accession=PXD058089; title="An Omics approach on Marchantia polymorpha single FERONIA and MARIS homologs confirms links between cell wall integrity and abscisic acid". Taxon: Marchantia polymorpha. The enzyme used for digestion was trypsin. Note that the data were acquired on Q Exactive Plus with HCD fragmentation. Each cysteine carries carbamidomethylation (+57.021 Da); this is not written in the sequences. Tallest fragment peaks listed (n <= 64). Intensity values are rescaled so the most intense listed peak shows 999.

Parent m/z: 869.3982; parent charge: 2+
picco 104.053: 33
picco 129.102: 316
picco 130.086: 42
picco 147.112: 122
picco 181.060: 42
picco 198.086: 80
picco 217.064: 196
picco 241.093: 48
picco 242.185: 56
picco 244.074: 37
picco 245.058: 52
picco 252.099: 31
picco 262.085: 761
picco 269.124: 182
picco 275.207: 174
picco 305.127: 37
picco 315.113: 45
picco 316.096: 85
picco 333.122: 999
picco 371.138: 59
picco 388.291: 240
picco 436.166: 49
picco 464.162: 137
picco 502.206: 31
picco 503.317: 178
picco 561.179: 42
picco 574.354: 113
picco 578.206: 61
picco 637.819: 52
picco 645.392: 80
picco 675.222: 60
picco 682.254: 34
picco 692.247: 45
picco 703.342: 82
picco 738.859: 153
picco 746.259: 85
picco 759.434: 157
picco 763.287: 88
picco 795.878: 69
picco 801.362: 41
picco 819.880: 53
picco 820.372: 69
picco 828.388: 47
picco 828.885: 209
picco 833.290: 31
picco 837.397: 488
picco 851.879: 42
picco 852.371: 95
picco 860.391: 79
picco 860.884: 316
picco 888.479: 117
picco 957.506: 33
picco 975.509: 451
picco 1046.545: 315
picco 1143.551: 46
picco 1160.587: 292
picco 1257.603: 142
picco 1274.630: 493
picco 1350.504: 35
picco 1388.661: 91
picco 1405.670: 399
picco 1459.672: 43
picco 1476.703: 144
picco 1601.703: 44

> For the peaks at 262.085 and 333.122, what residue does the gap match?
The observed gap, 71.037, agrees with the residue mass of alanine (A), 71.037.

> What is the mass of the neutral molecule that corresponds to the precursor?
1736.782 Da, which is the difference m/z − 1.00728 multiplied by 2.

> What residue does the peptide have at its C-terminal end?
The residue is lysine (K).

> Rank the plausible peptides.
1. M[Oxidation]NAMNNASENAADLKK	99%

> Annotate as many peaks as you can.
imm(M) (104.053), y1-H2O (129.102), y1-NH3 (130.086), y1 (147.112), b2-CH4SO (198.086), internal LK (242.185), b2-H2O (244.074), b2-NH3 (245.058), b2 (262.085), b3-CH4SO (269.124), y2 (275.207), a3 (305.127), b3-H2O (315.113), b3-NH3 (316.096), b3 (333.122), y3 (388.291), a4 (436.166), b4 (464.162), y4 (503.317), b5-NH3 (561.179), y5 (574.354), b5 (578.206), y12++ (637.819), y6 (645.392), b6-NH3 (675.222), b6 (692.247), y13++ (703.342), y14++ (738.859), b7-NH3 (746.259), y7 (759.434), b7 (763.287), y15++ (795.878), b8-NH3 (833.290), p-CH4SO++ (837.397), p-H2O++ (860.391), p-NH3++ (860.884), y8 (888.479), y9-H2O (957.506), y9 (975.509), y10 (1046.545), y11-NH3 (1143.551), y11 (1160.587), y12-NH3 (1257.603), y12 (1274.630), b13 (1350.504), y13 (1405.670), y14-NH3 (1459.672), y14 (1476.703)

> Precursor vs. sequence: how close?
theoretical_mz=869.3984; error=-0.2 ppm.